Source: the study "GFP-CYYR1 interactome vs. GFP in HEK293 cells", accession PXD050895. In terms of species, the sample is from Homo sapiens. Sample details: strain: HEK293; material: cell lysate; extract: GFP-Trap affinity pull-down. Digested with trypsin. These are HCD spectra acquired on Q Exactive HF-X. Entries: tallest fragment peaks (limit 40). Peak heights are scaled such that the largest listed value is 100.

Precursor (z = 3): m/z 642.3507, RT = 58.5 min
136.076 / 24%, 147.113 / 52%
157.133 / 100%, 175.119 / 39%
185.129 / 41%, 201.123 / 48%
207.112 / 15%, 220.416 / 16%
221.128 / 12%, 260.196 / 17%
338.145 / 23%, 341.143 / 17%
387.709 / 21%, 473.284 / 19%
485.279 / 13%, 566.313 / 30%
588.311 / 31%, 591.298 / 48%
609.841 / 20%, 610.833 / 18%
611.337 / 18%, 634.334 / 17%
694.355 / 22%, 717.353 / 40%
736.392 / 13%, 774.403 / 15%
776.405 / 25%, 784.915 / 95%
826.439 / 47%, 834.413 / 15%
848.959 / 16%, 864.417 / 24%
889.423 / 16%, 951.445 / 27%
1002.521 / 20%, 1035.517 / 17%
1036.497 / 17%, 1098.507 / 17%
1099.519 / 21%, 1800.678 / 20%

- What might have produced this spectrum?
  DIKPENLLLDERDNLK (confidence 99%)

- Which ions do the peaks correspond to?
  147.113 y1
201.123 a2
260.196 y2
341.143 PEN internal
387.709 y6++
566.313 y14+++
736.392 y12++
774.403 y6
776.405 b13++
784.915 y13++
848.959 y14++
889.423 y7
1002.521 y8